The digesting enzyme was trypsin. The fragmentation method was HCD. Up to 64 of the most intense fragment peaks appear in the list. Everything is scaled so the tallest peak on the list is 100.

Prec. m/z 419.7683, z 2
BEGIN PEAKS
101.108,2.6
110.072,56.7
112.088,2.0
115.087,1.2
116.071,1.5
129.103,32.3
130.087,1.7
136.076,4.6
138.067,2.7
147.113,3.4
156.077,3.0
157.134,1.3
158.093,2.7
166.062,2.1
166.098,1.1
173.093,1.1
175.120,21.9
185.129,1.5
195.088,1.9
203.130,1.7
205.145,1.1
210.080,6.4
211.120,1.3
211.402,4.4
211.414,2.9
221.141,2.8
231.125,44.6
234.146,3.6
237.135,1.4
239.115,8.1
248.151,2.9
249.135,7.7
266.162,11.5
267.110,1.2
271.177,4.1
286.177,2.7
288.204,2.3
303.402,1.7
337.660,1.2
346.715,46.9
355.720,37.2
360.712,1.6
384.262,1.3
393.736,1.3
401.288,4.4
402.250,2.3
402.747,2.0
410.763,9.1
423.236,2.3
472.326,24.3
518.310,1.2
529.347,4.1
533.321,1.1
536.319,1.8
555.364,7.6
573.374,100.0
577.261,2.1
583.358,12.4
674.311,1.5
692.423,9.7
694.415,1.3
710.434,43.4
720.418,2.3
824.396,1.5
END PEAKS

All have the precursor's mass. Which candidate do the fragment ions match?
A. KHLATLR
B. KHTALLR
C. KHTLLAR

Result: B, KHTALLR. The number of matched b and y ions is 6 for A, 8 for B and 6 for C.

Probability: 99%
Identified fragments: y5 573.374; H immonium 110.072; y6-H2O²⁺ 346.715; y6 710.434; y6²⁺ 355.720; y4 472.326; y1 175.120; b2 266.162; y6-H2O 692.423; parent-H2O²⁺ 410.763; int HT 239.115; b2-NH3 249.135; y5-H2O 555.364; y3 401.288; y2-NH3 271.177; b2-H2O 248.151; int TAL 286.177; y1-NH3 158.093; a1 101.108; y2 288.204; int HTAL 423.236; R-NH3 immonium 112.088; int AL 185.129; y3-NH3 384.262; int HT-CO 211.120; int AL-CO 157.134; int TA 173.093; b5-H2O 533.321